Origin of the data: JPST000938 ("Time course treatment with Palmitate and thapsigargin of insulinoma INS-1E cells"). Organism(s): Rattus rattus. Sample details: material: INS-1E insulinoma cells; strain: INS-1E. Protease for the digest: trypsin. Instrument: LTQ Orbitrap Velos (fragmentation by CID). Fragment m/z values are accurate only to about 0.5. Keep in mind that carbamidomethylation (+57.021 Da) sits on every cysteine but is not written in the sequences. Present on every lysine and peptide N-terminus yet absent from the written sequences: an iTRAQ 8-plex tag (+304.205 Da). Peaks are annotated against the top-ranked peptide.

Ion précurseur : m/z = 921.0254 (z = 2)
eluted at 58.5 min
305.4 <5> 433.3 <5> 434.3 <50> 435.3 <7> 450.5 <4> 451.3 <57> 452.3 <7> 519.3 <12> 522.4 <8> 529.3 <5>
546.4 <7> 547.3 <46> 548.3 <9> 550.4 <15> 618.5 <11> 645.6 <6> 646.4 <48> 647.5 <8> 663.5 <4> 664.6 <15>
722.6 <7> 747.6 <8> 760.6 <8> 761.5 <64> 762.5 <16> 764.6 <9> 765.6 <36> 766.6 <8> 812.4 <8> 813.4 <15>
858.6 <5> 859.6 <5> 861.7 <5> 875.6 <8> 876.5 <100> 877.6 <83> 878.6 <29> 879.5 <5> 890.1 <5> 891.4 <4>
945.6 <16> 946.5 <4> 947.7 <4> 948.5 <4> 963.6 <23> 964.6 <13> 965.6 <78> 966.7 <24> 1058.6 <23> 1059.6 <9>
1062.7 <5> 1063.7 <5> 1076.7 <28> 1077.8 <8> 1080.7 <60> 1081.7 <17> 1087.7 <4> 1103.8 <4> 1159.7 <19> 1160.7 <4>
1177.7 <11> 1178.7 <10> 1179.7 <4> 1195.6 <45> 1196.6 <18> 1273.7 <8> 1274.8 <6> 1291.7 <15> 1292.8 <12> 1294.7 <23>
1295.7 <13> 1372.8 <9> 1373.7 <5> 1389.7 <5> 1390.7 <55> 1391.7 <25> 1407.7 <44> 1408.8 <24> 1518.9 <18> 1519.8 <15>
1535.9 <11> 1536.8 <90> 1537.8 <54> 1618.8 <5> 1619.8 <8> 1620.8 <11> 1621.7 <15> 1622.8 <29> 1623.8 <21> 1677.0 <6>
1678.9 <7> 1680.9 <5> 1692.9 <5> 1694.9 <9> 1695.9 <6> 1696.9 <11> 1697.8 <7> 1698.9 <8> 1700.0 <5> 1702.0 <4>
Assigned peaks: 451.3 -> y1 +K; 550.4 -> y2 +V; 664.6 -> y3 +N; 765.6 -> y4 +T; 878.6 -> y5 +I; 965.6 -> y6 +S; 1080.7 -> y7 +D; 1195.6 -> y8 +D; 1294.7 -> y9 +V; 1407.7 -> y10 +L; 434.3 -> b1 +E; 547.3 -> b2 +L; 646.4 -> b3 +V; 761.5 -> b4 +D; 876.5 -> b5 +D; 963.6 -> b6 +S; 1076.7 -> b7 +I; 1177.7 -> b8 +T; 1291.7 -> b9 +N; 1390.7 -> b10 +V; 433.3 -> y1-18; 747.6 -> y4-18; 861.7 -> y5-17; 1062.7 -> y7-18; 1063.7 -> y7-17; 529.3 -> b2-18; 858.6 -> b5-18; 1058.6 -> b7-18; 1159.7 -> b8-18; 1273.7 -> b9-18; 1372.8 -> b10-18; 519.3 -> a2; 618.5 -> a3; 435.3 -> b1 isotope; 452.3 -> y1 isotope; 548.3 -> b2 isotope; 762.5 -> b4 isotope; 766.6 -> y4 isotope; 879.5 -> y5 isotope; 964.6 -> b6 isotope; 966.7 -> y6 isotope; 1059.6 -> b7-18 isotope; 1077.8 -> b7 isotope; 1081.7 -> y7 isotope; 1160.7 -> b8-18 isotope; 1196.6 -> y8 isotope; 1292.8 -> b9 isotope; 1295.7 -> y9 isotope; 1391.7 -> b10 isotope; 1408.8 -> y10 isotope
Putative peptide: ELVDDSITNVK (0.99)
Elemental formula: C66[13C]14H137N19[15N]2O27; Monoisotopic mass: 1840.0403 Da; Mass error: -2.2 ppm; Matched intensity: 66%; Bond coverage: 10 of 10; From protein: Protein-L-isoaspartate(D-aspartate) O-methyltransferase (Pcmt1, P22062); Residues: 114-124; Measured neutral mass: 1840.036 Da; Order taken from the database: none